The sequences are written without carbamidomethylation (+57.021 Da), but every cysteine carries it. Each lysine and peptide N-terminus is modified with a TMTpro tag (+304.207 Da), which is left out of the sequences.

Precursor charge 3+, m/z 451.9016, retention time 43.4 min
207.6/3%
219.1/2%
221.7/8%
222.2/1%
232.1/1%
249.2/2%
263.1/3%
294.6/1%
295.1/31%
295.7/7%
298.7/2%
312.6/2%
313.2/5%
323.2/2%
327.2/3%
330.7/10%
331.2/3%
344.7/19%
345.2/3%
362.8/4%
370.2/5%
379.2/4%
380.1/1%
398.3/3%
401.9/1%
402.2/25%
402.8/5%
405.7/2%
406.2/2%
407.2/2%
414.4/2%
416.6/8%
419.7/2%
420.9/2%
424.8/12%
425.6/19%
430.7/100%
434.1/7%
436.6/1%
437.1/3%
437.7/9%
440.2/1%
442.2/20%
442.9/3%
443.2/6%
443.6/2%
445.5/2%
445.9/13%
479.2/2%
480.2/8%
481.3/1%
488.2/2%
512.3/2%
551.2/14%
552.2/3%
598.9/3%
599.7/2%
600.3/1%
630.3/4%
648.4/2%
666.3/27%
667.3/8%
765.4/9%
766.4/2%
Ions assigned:
mz,ion
379.2,y3
480.2,y4
551.2,y5
666.3,y6
765.4,y7
442.2,b1
221.7,b1 2+
295.1,b2 2+
344.7,b3 2+
402.2,b4 2+
437.7,b5 2+
445.9,precursor-H2O 3+
380.1,y3 13C
481.3,y4 13C
552.2,y5 13C
667.3,y6 13C
766.4,y7 13C
Putative IDs:
1. HM(+15.99)VDATFGR (prob. 99%)
PTMs: oxidation on M2
Calculated monoisotopic mass: 1352.6832 Da
Error: -0.1 ppm
Share of listed intensity explained: 44%
Bond coverage: 6 of 8
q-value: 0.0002
Protein match: 3-oxoacyl-[acyl-carrier protein] reductase (KY5_1080c, A0A291Q3K5)
Taxon: Streptomyces formicae

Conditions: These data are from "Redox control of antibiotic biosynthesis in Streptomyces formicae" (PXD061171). Biological source: Streptomyces formicae. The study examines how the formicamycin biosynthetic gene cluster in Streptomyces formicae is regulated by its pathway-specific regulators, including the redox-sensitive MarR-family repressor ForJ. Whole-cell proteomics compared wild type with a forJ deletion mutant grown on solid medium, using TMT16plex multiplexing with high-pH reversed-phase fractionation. Sample conditions: material: whole-cell biomass; medium: SFM agar; time: 5 days growth. The peptides come from proteins digested with trypsin. These are CID spectra acquired on Orbitrap Eclipse. Fragment tolerance: 0.5 m/z.